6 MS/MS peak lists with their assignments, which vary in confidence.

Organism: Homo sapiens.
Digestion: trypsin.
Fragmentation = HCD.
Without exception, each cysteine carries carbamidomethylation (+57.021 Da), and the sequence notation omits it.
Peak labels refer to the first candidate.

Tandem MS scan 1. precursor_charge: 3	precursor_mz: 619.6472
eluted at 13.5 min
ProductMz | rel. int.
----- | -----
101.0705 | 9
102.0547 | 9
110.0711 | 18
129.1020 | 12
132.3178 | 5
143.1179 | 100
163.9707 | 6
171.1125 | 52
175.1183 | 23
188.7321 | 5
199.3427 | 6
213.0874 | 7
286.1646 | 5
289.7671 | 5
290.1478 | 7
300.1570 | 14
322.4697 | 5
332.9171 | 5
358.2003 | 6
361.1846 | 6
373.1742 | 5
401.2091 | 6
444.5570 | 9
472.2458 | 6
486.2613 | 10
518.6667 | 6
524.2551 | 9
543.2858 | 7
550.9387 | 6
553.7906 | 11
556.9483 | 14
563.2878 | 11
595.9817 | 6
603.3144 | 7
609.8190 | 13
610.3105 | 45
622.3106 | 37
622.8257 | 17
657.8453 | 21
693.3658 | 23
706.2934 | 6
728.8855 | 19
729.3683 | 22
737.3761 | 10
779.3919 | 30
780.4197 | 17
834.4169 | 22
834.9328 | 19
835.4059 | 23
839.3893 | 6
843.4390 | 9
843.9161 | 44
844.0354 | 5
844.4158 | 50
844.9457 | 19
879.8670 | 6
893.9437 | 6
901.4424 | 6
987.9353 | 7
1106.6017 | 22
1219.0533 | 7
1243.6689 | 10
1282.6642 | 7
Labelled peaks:
y1 +R	175.1183
y2 +N[+0.9840]	290.1478
y3 +A	361.1846
y4 +Y	524.2551
y6 +NV	737.3761
y7 +P	834.4169
y10(2+) +GSK	553.7906
y11(2+) +H	622.3106
y12(2+) +A	657.8453
y13(2+) +A	693.3658
y14(2+) +A	728.8855
y15(2+) +T	779.3919
y16(2+) +E	843.9161
b2 +AV	171.1125
b3 +E	300.1570
b4 +T	401.2091
b5 +A	472.2458
b6 +A	543.2858
y16-NH3(2+)	835.4059
a2	143.1179
internal ETAA	373.1742
E immonium	102.0547
H immonium	110.0711
y16(2+)+i	844.4158
Ranked matches:
* AVETAAAHGSKPNVYAN[+0.9840]R	99%
PTMs: deamidation on N17
Molecular formula: C79H125N25O27
Theoretical neutral mass: 1855.9177 Da
Share of listed intensity explained: 58%
Order not fixed by the main ion series: A1-V2, G9-K11, N13-V14

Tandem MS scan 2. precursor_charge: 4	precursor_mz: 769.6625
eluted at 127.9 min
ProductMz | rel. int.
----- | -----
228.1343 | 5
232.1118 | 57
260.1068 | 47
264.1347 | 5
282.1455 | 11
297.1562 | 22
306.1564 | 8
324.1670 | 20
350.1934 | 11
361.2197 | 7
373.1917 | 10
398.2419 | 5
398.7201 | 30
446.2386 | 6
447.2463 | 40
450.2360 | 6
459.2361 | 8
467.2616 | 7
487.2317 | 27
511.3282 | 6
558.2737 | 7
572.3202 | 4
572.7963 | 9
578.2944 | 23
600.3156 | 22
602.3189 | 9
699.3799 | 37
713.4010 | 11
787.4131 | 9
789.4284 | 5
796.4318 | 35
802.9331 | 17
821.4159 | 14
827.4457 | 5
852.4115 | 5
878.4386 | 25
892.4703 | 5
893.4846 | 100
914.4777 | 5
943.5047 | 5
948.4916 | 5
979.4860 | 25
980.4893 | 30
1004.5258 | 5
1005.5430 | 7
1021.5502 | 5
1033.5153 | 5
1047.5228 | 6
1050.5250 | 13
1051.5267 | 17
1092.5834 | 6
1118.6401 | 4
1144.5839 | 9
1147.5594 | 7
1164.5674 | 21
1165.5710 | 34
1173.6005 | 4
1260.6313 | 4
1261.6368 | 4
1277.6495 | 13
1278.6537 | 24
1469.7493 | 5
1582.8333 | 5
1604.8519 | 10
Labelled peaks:
y4	446.2386
y7 +PGV	699.3799
y7(2+)	350.1934
y8 +P	796.4318
y8(2+)	398.7201
y9 +P	893.4846
y9(2+)	447.2463
y10 +Q	1021.5502
y11 +A	1092.5834
b3 +VSH	324.1670
b4 +Y	487.2317
b5 +I	600.3156
b6 +I	713.4010
b7 +N	827.4457
b8 +S	914.4777
b11(2+) +SGP	578.2944
b15	1604.8519
b15(2+)	802.9331
b18(2+) +PPS	943.5047
y10-NH3	1004.5258
b3-H2O	306.1564
a4	459.2361
a5	572.3202
internal IN	228.1343
internal PPS-H2O	264.1347
internal PPS	282.1455
internal PAQ	297.1562
internal PPSPA	450.2360
Ranked matches:
* VSHYIINSSGPRPPVPPSPAQPPPGVSPSR selected as M+1	90%
PTMs: none
Molecular formula: C138H216N40O40
Theoretical neutral mass: 3073.6098 Da
Share of listed intensity explained: 51%
Order not fixed by the main ion series: V1-H3, S9-P11, R12-V15, P16-S18, P24-V26, S27-R30

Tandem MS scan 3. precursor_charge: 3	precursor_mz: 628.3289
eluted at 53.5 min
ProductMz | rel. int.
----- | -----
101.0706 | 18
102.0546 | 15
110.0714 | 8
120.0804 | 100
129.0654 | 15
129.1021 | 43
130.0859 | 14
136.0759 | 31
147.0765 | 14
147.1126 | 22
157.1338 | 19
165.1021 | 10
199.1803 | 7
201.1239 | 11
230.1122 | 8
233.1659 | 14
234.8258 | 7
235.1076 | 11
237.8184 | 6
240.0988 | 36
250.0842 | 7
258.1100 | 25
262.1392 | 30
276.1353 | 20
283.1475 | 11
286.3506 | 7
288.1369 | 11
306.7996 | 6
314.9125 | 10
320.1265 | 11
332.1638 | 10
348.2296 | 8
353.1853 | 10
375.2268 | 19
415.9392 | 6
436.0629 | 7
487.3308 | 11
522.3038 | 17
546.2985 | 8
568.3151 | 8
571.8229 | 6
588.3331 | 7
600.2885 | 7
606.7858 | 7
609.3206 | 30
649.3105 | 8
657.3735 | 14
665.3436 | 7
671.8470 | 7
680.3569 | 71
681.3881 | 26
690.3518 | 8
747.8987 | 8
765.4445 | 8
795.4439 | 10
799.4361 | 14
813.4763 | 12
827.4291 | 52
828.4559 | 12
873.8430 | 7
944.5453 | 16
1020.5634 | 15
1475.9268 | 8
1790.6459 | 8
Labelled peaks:
y1 +K	147.1126
y2 +D	262.1392
y3 +I	375.2268
y5 +SF	609.3206
y6 +A	680.3569
y7 +F	827.4291
b2 +EQ	258.1100
y1-H2O	129.1021
y1-NH3	130.0859
b2-H2O	240.0988
b3-H2O	353.1853
b5-H2O	568.3151
b6-H2O	681.3881
b7-H2O	795.4439
b12-H2O(2+)	671.8470
a1	102.0546
a2	230.1122
internal SL	201.1239
internal SF	235.1076
internal QF	276.1353
Q immonium	101.0706
F immonium	120.0804
Ranked matches:
* EQIKSLNNQFASFIDK selected as M+1	90%
PTMs: none
Molecular formula: C84H132N22O27
Theoretical neutral mass: 1880.9632 Da
Share of listed intensity explained: 58%
Order not fixed by the main ion series: E1-Q2, I3-Q9, S12-F13

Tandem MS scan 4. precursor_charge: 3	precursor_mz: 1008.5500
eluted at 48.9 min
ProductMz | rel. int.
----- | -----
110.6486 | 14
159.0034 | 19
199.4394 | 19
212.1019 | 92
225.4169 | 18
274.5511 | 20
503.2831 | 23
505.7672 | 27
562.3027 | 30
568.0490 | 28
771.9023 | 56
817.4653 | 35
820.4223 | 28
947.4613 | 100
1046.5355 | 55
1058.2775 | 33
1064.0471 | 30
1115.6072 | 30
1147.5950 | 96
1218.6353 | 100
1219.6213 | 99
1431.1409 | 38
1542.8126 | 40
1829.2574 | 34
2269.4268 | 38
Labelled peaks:
y5	503.2831
y10	1046.5355
y11 +T	1147.5950
y12 +A	1218.6353
y15 +PNI	1542.8126
y15(2+)	771.9023
y16-NH3(2+)	820.4223
b9-NH3(2+)	505.7672
b10-NH3(2+)	562.3027
internal NP	212.1019
Ranked matches:
* ALKEENIQTLLINPNIATVQTSQGLADK selected as M+1	50%
* anything else	50%

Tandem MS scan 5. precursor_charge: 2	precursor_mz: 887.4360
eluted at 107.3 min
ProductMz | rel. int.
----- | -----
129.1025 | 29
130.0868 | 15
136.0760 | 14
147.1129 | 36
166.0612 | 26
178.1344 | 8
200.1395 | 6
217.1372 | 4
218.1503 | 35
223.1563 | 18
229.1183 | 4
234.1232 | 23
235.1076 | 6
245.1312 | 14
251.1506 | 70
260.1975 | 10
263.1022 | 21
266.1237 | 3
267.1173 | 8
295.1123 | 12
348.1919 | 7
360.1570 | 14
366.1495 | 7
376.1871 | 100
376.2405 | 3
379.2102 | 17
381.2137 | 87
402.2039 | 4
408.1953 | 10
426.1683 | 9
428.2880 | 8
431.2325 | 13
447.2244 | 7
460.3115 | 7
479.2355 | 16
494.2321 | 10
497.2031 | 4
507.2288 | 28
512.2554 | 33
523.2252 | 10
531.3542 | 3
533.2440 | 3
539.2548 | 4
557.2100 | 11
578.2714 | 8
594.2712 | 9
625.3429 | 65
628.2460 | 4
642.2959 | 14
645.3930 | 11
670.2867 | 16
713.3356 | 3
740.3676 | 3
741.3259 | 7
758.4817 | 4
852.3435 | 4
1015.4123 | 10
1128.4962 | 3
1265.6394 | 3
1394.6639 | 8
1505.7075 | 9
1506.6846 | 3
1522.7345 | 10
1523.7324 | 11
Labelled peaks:
y1 +K	147.1129
y2 +I	260.1975
y4 +SL	460.3115
y5 +A	531.3542
y6 +N	645.3930
y7 +I	758.4817
y11	1265.6394
y12 +E	1394.6639
y13 +Q	1522.7345
b2 +LH	251.1506
b3 +Q	379.2102
b7	852.3435
b8 +Y	1015.4123
b9 +I	1128.4962
y1-H2O	129.1025
y1-NH3	130.0868
y13-NH3	1505.7075
a2	223.1563
Y immonium	136.0760
y13+i	1523.7324
Ranked matches:
* LHQEDNDYINASLIK selected as M+1	90%
PTMs: none
Molecular formula: C77H121N21O27
Theoretical neutral mass: 1771.8741 Da
Share of listed intensity explained: 30%
Order not fixed by the main ion series: L1-H2, D5-D7, S12-L13

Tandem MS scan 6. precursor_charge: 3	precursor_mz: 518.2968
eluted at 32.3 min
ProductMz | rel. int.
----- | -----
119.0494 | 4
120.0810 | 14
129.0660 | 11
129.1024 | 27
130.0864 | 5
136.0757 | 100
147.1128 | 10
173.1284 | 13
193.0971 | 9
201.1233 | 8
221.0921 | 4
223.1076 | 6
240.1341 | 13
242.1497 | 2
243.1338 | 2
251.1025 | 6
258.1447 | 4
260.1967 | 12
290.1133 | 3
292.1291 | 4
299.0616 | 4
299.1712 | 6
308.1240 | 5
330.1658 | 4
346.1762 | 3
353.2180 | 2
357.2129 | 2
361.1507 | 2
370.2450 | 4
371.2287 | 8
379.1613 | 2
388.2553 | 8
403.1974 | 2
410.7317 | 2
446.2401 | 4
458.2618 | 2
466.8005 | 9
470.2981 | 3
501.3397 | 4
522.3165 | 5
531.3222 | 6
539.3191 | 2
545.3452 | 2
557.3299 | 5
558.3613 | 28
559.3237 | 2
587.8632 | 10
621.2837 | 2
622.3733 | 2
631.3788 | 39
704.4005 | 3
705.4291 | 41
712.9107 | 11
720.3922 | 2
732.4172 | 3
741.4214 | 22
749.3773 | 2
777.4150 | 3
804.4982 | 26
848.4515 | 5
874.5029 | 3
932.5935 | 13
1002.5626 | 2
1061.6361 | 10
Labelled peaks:
y1 +K	147.1128
y2 +L	260.1967
y3 +Q	388.2553
y4 +I	501.3397
y5 +G	558.3613
y6 +F	705.4291
y6(2+)	353.2180
y7 +V	804.4982
y8 +K	932.5935
y8(2+)	466.8005
y9 +E	1061.6361
y9(2+)	531.3222
y10(2+) +L	587.8632
y11(2+) +S	631.3788
y12(2+) +Y	712.9107
y13(2+) +G	741.4214
b2 +AG	129.0660
b3 +Y	292.1291
b4 +S	379.1613
b6 +LE	621.2837
b7 +K	749.3773
b8 +V	848.4515
y1-H2O	129.1024
y1-NH3	130.0864
y3-H2O	370.2450
y3-NH3	371.2287
y9-H2O(2+)	522.3165
y11-H2O(2+)	622.3733
y12-NH3(2+)	704.4005
y13-H2O(2+)	732.4172
b4-H2O	361.1507
internal SL-CO	173.1284
internal GY-CO	193.0971
internal SL	201.1233
internal GY	221.0921
internal YS-CO	223.1076
internal EK-H2O	240.1341
internal IQ	242.1497
internal LE	243.1338
internal YS	251.1025
internal EK	258.1447
internal GYS-H2O	290.1133
internal GIQ	299.1712
internal GYS	308.1240
internal SLE	330.1658
internal EKV	357.2129
internal FGIQ	446.2401
internal SLEK	458.2618
internal LEKV	470.2981
F immonium	120.0810
Y immonium	136.0757
Ranked matches:
* AGYSLEKVFGIQLK	99%
PTMs: none
Molecular formula: C73H117N17O20
Theoretical neutral mass: 1551.8661 Da
Share of listed intensity explained: 94%
Order not fixed by the main ion series: none